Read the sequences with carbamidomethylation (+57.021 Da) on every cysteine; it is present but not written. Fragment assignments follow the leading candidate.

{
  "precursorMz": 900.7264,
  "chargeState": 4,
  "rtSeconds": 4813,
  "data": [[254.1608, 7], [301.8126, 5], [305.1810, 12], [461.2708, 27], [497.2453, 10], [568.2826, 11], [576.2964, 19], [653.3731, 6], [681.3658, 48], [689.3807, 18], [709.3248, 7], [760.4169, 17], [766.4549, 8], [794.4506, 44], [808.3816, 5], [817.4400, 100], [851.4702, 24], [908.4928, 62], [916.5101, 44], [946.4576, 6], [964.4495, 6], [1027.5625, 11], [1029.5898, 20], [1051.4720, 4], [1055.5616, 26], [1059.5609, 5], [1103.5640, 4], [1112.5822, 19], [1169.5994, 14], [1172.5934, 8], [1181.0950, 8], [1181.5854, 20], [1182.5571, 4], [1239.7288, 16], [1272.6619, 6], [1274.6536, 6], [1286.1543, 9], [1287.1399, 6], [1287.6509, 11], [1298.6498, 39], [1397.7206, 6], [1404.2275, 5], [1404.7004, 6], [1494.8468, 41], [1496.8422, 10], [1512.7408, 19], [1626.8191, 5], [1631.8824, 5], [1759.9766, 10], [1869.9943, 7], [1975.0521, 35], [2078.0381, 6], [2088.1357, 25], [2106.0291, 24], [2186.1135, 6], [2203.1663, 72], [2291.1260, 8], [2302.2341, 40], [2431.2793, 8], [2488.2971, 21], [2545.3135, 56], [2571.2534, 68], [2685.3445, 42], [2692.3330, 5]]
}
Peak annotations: 254.1608 is b2 | 305.1810 is y3 | 461.2708 is y5 | 497.2453 is b5 | 568.2826 is b6 | 576.2964 is y6 | 653.3731 is a7 | 681.3658 is b7 | 689.3807 is y7 | 760.4169 is y8 | 766.4549 is a8 | 794.4506 is b8 | 817.4400 is y9 | 851.4702 is b9 | 908.4928 is b10 | 916.5101 is y10 | 1027.5625 is a11 | 1029.5898 is y11 | 1055.5616 is b11 | 1112.5822 is b12 | 1169.5994 is b13 | 1239.7288 is y13 | 1286.1543 is b27++ | 1298.6498 is b14 | 1397.7206 is b15 | 1494.8468 is y16 | 1512.7408 is b16 | 1759.9766 is y19 | 1975.0521 is y21 | 2078.0381 is a22 | 2088.1357 is y22 | 2106.0291 is b22 | 2203.1663 is y23 | 2302.2341 is y24 | 2431.2793 is y25 | 2488.2971 is y26 | 2545.3135 is y27
Shortlist: {"RPGADAIIGGFGGEVDLSQAGHPSAPIIVGAIDGVGTK": "very strong, 99%"}
PTMs: none | Elemental formula: C158H255N45O51 | Precursor mass error: +0.6 ppm | Cleavages seen: 25 of 37 | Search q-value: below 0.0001 | Species: Sordaria macrospora | Stretches of unproven order: R1-P2, G3-D5, S18-Q19, A20-H22, P23-A25, P26-I27, G34-V35, G36-K38

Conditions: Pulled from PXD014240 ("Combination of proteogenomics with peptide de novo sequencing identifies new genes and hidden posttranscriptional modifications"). The analysed material came from Sordaria macrospora. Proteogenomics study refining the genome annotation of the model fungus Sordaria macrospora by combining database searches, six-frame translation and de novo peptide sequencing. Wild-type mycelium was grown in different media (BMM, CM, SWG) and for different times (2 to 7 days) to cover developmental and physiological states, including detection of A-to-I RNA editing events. Sample conditions: strain: R19027 (wild type); genotype: wild type; genome: PRJNA391581; material: mycelium; time: 7 days; medium: BMM liquid medium; method: trypsin digestion, pH 8. Protein digestion was performed with trypsin.